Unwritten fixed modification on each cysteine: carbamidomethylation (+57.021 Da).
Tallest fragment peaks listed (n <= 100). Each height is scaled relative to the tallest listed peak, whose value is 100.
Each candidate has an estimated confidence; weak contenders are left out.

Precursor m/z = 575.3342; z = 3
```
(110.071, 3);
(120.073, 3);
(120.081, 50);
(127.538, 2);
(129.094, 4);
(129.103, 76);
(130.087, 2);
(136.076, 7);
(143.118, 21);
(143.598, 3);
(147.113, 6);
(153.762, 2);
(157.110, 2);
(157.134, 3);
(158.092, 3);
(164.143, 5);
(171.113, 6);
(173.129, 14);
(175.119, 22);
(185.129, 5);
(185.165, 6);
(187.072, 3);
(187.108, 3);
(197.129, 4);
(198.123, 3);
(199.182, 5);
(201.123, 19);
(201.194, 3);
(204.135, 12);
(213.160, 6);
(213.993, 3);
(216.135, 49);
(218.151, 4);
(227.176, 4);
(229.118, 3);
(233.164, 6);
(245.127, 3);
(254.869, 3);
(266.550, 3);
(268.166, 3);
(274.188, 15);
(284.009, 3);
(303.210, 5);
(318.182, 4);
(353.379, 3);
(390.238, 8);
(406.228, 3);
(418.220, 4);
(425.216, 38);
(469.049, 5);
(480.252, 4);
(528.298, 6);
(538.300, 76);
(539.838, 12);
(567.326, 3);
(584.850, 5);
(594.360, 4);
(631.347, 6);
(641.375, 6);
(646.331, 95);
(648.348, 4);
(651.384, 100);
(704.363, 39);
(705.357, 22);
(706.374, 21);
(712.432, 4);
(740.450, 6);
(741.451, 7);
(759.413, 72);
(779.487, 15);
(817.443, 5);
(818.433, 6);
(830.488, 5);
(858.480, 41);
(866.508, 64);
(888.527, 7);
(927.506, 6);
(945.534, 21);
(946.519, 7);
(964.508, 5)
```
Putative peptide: RFNIDLVSKLLYSR - 0.99
Intensity explained: 64%; Cleavages seen: 9 of 13; Protein match: Rab proteins geranylgeranyltransferase component A 1 (CHM, P24386); Position in protein: 226-239; Observed mass: 1722.981 Da; Residues the ladder does not order: R1-N3, I4-D5, Y12-S13
What each peak is: {"651.38": "y5", "646.33": "b5", "538.30": "y4", "759.41": "b6", "866.51": "y7", "120.08": "Imm-F", "216.14": "int SK", "858.48": "b7", "425.22": "y3", "175.12": "y1", "201.12": "int ID-CO", "779.49": "y6", "539.84": "y9++", "390.24": "y6++", "136.08": "Imm-Y", "927.51": "b8-H2O", "213.16": "int LV", "528.30": "b9-H2O++", "185.17": "int LV-CO", "830.49": "a7", "199.18": "int LL-CO", "584.85": "b10-H2O++", "227.18": "int LL", "418.22": "b3", "198.12": "int SK-H2O", "245.13": "y2-NH3", "229.12": "int ID", "158.09": "y1-NH3", "187.11": "int VS", "157.11": "y1-H2O"}

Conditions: The sample material stems from Homo sapiens. Enzyme: trypsin. MS2 fragmentation method: HCD.